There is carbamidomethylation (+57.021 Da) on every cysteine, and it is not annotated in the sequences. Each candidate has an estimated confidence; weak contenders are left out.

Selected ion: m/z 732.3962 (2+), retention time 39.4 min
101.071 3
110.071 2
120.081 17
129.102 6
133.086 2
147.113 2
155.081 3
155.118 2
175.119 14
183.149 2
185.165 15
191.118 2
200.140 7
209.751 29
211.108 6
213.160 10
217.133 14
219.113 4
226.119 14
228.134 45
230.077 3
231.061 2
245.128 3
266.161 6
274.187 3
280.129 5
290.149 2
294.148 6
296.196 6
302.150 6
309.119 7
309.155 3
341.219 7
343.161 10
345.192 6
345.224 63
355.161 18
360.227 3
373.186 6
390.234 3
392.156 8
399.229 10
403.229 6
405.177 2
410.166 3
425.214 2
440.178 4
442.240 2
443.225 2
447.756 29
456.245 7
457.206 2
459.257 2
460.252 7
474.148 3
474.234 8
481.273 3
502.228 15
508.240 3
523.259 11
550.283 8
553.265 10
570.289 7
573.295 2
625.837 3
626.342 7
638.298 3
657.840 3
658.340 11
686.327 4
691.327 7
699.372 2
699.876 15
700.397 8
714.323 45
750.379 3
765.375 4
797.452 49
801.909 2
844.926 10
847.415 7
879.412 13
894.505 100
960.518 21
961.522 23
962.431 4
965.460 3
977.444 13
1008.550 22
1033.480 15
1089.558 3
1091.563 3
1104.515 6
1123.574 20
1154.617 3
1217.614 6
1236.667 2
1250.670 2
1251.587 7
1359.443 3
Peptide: LNLDNPPPTVEVR (very high)
Modified residues: none; Chemical formula: C64H106N18O21; Monoisotopic mass: 1462.7780 Da; Mass error: -0.1 ppm; Bond coverage: 9 of 12; Protein: DNA ligase (ligA, P72588); Position in protein: 158-170
Matched peaks:
175.119: y1
200.140: a2
211.108: b2-NH3
228.134: b2
274.187: y2
309.155: int(NPP)
341.219: b3
343.161: int(NLD)
399.229: y7^2
403.229: y3
447.756: y8^2
456.245: b4
457.206: int(NLDN)
553.265: b5-NH3
570.289: b5
700.397: y6
797.452: y7
894.505: y8
1008.550: y9
1123.574: y10
1236.667: y11
Apparently also in the isolation window: FPGAEPILNTQM[+15.9949]K [z=2] - y1 147.113, b2 245.128, y2 294.148, b3 302.150, b4 373.186, b5 502.228, y6 750.379, y8 960.518, y9 1089.558, y11 1217.614

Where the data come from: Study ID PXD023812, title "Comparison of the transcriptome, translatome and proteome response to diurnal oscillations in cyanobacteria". Sample: Synechocystis sp. PCC 6803 substr. GT-I. Experimental condition: strain: PCC 6803 substrain GT-I; material: cells; medium: BG-11; setting: turbidostat photobioreactor, artificial day-night light regime, 7% CO2. Digestion protease: trypsin. Instrument = Q Exactive HF; fragmentation = HCD.